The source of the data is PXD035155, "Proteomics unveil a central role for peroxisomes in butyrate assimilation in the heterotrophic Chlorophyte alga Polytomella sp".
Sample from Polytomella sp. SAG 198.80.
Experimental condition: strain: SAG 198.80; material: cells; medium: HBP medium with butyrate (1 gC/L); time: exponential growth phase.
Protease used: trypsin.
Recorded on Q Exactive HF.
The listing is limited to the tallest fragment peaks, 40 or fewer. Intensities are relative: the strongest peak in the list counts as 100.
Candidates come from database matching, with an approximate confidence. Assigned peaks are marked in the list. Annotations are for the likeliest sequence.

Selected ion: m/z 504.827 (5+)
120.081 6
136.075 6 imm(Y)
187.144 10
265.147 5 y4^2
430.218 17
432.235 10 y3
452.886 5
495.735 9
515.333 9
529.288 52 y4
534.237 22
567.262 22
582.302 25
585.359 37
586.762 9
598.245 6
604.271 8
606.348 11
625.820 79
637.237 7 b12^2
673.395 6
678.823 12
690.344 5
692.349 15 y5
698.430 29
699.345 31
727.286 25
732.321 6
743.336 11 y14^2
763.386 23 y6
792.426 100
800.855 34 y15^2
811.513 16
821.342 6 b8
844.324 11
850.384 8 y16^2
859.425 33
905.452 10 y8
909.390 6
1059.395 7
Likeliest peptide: APHSPDSEVDEAIASAAAAYPAWR plus a calcium ion in place of two protons (+37.947 Da), site not determined
Confidence: toss-up, 40%